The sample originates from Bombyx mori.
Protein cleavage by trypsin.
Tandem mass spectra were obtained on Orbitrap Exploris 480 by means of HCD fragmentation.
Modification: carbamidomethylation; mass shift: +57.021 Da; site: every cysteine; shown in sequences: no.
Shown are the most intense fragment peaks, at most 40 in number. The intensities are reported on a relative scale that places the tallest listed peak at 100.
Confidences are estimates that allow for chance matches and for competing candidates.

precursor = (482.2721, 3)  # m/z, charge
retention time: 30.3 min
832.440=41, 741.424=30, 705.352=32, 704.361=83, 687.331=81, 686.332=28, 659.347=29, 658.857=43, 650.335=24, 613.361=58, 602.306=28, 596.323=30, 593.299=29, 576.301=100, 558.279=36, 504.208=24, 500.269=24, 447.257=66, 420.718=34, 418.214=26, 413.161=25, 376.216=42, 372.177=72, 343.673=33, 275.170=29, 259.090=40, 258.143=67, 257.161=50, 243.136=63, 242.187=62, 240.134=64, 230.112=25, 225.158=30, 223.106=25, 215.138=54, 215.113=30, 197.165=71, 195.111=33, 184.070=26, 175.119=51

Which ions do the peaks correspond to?
y_2 +QK 275.170 | y_3 +T 376.216 | y_4 +A 447.257 | y_5 +E 576.301 | y_6 +Q 704.361 | y_7 +K 832.440 | y_10(2+) +EEL 602.306 | y_11(2+) +L 658.857 | b_2 +KL 242.187 | b_4 +EE 500.269 | b_5 +L 613.361 | y_2-18 257.161 | y_2-17 258.143 | y_5-18 558.279 | y_6-17 687.331 | y_6-18(2+) 343.673 | y_10-18(2+) 593.299 | y_11-17(2+) 650.335 | b_2-17 225.158 | b_5-17 596.323 | int. LE-28 215.138 | int. TQ 230.112 | int. LE 243.136 | int. EE 259.090 | int. LEE 372.177

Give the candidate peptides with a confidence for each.
KLEELKQEATQK
Probability correct: 99%

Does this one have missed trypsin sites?
2, namely after K1 and K6.

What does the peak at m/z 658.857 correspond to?
m/z 658.857 is labelled y_11(2+), which refers to the last 11 residues (LEELKQEATQK), charge 2+.

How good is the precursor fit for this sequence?
m/z (calc) = 482.2717; error = +0.8 ppm.

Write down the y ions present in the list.
y2, y3, y4, y5, y6, y7, y10 and y11.